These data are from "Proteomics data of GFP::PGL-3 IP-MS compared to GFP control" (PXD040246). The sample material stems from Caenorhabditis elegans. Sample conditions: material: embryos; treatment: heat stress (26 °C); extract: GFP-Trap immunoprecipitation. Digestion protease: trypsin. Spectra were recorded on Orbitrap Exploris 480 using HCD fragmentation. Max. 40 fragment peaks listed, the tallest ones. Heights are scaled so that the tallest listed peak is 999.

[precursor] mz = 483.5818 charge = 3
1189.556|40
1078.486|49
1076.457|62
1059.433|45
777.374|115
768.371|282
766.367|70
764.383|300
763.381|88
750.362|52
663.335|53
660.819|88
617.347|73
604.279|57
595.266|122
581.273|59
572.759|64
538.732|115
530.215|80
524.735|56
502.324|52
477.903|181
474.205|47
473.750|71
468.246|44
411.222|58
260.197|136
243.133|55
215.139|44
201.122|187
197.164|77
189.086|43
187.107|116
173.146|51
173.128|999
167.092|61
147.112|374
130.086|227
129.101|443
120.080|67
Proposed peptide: KIEDK(+58.01)C(+57.02)DEILK - 0.70; alternatively something unlisted - 0.30
Precursor neutral mass: 1447.724 Da
Peaks accounted for:
1189.556|40 ?
1078.486|49 ?
1076.457|62 b8+
1059.433|45 b8-NH3+
777.374|115 y6+
768.371|282 ?
766.367|70 ?
764.383|300 ?
763.381|88 ?
750.362|52 ?
663.335|53 ?
660.819|88 y10++
617.347|73 y5+
604.279|57 y9++
595.266|122 b9++
581.273|59 ?
572.759|64 ?
538.732|115 b8++
530.215|80 b8-NH3++
524.735|56 ?
502.324|52 y4+
477.903|181 parent-NH3+++
474.205|47 b7++
473.750|71 ?
468.246|44 b4-H2O+
411.222|58 ?
260.197|136 y2+
243.133|55 ?
215.139|44 ?
201.122|187 ?
197.164|77 ?
189.086|43 ?
187.107|116 ?
173.146|51 ?
173.128|999 ?
167.092|61 ?
147.112|374 y1+
130.086|227 y1-NH3+
129.101|443 y1-H2O+
120.080|67 ?